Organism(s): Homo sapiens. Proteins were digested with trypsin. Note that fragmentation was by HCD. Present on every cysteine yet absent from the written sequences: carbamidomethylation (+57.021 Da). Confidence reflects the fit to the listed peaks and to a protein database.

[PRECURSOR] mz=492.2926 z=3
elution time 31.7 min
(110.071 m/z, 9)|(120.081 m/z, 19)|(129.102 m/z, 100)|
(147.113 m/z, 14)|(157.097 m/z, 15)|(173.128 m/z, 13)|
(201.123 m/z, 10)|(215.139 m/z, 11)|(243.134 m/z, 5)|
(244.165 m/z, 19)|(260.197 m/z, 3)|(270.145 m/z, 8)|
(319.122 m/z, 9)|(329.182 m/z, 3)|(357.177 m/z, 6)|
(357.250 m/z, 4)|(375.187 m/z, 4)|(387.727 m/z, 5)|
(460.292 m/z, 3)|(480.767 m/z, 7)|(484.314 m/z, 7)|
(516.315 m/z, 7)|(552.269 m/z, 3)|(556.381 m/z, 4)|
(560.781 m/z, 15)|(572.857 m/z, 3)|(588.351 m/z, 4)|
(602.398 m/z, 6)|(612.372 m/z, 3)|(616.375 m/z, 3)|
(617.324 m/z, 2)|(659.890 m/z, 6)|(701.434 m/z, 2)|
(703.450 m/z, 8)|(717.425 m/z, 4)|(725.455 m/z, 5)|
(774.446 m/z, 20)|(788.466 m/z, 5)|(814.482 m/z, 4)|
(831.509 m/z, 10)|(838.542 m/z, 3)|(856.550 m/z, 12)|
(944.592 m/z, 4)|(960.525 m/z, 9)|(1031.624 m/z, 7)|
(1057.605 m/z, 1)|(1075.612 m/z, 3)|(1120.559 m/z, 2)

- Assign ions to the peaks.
  120.081 is F immonium; 129.102 is a2; 147.113 is y1; 157.097 is b2; 173.128 is internal SL-CO; 201.123 is internal SL; 244.165 is y2; 329.182 is internal SIQ; 357.250 is y3; 375.187 is internal SSLS; 460.292 is internal FAKL; 516.315 is y9^2; 556.381 is y5; 572.857 is y10^2; 616.375 is y11^2; 659.890 is y12^2; 703.450 is y6; 814.482 is y7-NH3; 831.509 is y7; 944.592 is y8; 1031.624 is y9

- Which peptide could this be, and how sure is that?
  GVSSLSIQFAKLPK
Posterior probability: 99%
Also possible: none in contention

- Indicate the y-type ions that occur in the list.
  y1, y2, y3, y5, y6, y7, y8, y9, y10, y11 and y12.